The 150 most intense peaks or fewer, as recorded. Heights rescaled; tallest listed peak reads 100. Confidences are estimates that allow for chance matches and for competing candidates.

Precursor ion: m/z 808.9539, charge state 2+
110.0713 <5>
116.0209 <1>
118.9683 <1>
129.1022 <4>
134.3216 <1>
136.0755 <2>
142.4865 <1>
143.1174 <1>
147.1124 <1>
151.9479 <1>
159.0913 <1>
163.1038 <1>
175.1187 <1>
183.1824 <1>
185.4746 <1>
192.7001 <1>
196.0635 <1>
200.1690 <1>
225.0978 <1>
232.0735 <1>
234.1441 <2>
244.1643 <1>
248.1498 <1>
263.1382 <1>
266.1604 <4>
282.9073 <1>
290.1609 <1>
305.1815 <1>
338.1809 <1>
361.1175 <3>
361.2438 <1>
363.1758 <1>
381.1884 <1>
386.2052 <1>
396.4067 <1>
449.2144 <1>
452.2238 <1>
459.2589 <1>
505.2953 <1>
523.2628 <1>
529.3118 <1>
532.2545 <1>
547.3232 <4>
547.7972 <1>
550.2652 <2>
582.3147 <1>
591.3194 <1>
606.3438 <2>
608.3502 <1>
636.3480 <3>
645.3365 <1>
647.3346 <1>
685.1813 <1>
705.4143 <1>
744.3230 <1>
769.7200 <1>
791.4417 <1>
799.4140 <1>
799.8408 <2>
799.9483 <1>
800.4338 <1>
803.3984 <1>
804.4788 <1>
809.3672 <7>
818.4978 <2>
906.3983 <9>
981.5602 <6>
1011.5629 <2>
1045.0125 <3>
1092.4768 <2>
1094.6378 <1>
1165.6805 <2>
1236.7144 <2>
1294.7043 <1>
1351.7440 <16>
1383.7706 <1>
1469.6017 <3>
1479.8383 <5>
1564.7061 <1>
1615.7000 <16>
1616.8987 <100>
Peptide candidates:
- HKDAAIYLVTSLASK 0.99
Error: -0.1 ppm; Explained intensity: 71%; Source protein: Exportin-2 (CSE1L, P55060); Residues: 426-440; Precursor neutral mass: 1615.893 Da
Fragment ions:
mz,ion
147.11,y1
234.14,y2
305.18,y3
505.30,y5
606.34,y6
705.41,y7
818.50,y8
981.56,y9
1094.64,y10
1165.68,y11
1236.71,y12
1351.74,y13
1479.84,y14
266.16,b2
381.19,b3
452.22,b4
523.26,b5
636.35,b6
799.41,b7
1011.56,b9
1383.77,b13
129.10,y1-H2O
248.15,b2-H2O
363.18,b3-H2O
547.80,b10-H2O 2+
591.32,b11-H2O 2+
1294.70,b12-H2O
608.35,a6
799.95,p-H2O 2+
800.43,p-NH3 2+
1616.90,p
386.21,internal KDAA
110.07,immonium H
136.08,immonium Y

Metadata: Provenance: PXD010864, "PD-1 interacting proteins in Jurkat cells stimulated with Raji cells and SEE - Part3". The sample was sourced from Homo sapiens. Sample details: strain: Jurkat T cells with Raji B cells; material: cell lysate; extract: Strep-Tactin affinity purification of PD-1 complexes. The protein sample was treated with trypsin for digestion. Tandem mass spectra were obtained on Orbitrap Fusion Lumos. These are deconvoluted peaks, so an ion of higher charge, the precursor included, can appear at its 1+ m/z.